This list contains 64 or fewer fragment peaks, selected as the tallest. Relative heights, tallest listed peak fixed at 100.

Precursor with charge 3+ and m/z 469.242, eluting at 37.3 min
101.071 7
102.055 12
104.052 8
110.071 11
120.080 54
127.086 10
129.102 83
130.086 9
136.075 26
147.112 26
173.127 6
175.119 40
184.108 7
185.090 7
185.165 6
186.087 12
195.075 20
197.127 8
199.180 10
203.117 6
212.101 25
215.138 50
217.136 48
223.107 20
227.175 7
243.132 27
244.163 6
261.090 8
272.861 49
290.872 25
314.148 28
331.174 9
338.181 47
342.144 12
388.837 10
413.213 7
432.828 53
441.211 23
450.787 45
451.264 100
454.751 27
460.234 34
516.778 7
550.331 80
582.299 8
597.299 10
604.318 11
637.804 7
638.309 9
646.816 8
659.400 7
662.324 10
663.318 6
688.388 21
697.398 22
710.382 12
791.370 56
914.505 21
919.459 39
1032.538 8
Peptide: IEMIKENEMLR
Match probability: 99%
Modifications: none
Chemical formula: C59H104N16O19S2
Monoisotopic mass: 1404.7105 Da
Bonds covered: 7 of 10
Order not shown by the fragments: N7-L10
Peaks accounted for: immonium E 102.055, immonium M 104.052, y1 175.119, a2 215.138, b2 243.132, y7(2+) 460.234, y8(2+) 516.778, y9(2+) 582.299, y10-H2O(2+) 637.804, y10-NH3(2+) 638.309, y10(2+) 646.816, y5 662.324, y6 791.370, y7 919.459, y8 1032.538

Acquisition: The origin of the sample is Saccharomyces cerevisiae. Sample conditions: strain: BY4741; material: cells; genotype: ARD1-protein A tagged; treatment: bait Ard1p (NatA); extract: IgG affinity purification of translating ribosomes (sel-TRAP). Digestion protease: trypsin. Run on Q Exactive, fragmented with HCD.